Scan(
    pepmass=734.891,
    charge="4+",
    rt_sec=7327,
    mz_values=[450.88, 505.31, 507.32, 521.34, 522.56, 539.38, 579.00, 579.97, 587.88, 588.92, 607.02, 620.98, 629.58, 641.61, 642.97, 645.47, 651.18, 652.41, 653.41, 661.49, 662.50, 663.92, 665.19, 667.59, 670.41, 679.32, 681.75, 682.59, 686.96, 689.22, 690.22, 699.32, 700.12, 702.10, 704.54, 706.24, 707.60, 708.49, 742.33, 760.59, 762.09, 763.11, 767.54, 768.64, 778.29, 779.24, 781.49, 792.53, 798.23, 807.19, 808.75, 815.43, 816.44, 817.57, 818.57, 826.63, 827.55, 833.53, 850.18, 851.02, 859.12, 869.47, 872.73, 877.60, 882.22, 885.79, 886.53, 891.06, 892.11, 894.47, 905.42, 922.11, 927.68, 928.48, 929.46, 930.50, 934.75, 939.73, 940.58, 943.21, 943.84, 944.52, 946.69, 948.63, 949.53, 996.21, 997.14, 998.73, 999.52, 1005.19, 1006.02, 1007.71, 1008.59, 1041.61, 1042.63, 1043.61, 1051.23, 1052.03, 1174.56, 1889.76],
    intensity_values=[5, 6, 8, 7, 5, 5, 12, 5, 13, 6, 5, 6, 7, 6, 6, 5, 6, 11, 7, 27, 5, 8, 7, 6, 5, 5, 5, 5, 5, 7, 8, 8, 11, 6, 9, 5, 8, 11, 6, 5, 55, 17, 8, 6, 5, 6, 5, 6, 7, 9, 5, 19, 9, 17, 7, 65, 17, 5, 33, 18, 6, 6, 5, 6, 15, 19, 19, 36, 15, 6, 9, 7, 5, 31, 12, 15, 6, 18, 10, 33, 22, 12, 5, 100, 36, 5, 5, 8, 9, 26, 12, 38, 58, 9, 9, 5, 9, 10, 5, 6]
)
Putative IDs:
1. K[+8.0142]PTGLFYLLDEESNFPHATSQTLLAK[+8.0142]	99%
Elemental formula: C122[13C]12H206N28[15N]4O41 | Matched intensity: 40% | Bonds covered: 12 of 25 | Protein match: Unconventional myosin-IXb (MYO9B, Q13459) | Protein's organism: Homo sapiens
Peak labels:
y17²⁺: 948.63
y15²⁺: 826.63
y14²⁺: 762.09
y16²⁺: 891.06
b8 or b25³⁺: 928.48
y12²⁺: 661.49
y18²⁺: 1005.19
b7: 815.43
y17-H2O²⁺: 939.73
y15-H2O²⁺: 817.57
b15²⁺ or y16-H2O²⁺: 882.22
b16²⁺: 930.50
y11²⁺: 587.88
b10²⁺: 579.00
b6: 652.41
b9: 1041.61
b7 M+1: 816.44
b9²⁺: 521.34
b5: 505.31
y8: 869.47
y10²⁺: 539.38
y11: 1174.56

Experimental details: The sample was prepared from Homo sapiens. Experimental condition: strain: RPE-1; material: cell lysate; extract: GFP nanotrap immunoprecipitation; silac channels: GFP (light), GFP-SNX3 (medium), GFP-SNX12 (heavy). enzyme=trypsin. How were the spectra acquired? On LTQ Orbitrap Velos, using CID. Low-resolution MS/MS; allow 0.5 m/z on fragment masses.